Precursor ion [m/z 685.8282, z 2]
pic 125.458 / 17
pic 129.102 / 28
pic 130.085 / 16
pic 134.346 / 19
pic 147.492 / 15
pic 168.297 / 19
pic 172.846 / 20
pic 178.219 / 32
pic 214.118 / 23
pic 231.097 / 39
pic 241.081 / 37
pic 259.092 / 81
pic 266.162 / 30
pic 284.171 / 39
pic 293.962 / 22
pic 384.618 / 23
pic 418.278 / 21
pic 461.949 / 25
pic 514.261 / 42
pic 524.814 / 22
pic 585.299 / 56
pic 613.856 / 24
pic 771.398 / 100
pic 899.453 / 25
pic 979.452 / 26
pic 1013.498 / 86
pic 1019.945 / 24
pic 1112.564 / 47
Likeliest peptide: EEVNQSVATEHK
Estimated confidence: 99%
Calculated mass: 1369.6474 Da
Share of listed intensity explained: 68%
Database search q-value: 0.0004
Protein: Divalent metal cation transporter MntH (mntH, A5FLF3)
Residues: 6-17
Taxon: Flavobacterium johnsoniae
Termini: one end was not made by the enzyme
Ions assigned: {"y2": 284.171, "y4": 514.261, "y5": 585.299, "y7": 771.398, "y8": 899.453, "y9": 1013.498, "y10": 1112.564, "b2": 259.092, "y1-H2O": 129.102, "y1-NH3": 130.085, "y2-H2O": 266.162, "b2-H2O": 241.081, "a2": 231.097, "int VN": 214.118}

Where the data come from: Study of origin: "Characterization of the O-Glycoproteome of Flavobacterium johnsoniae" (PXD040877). Species of origin: Flavobacterium johnsoniae UW101. Conditions of this sample: strain: UW101; extract: SDS-PAGE gel bands, trypsin digest. Cleaved with trypsin. Spectra from Orbitrap Fusion Lumos.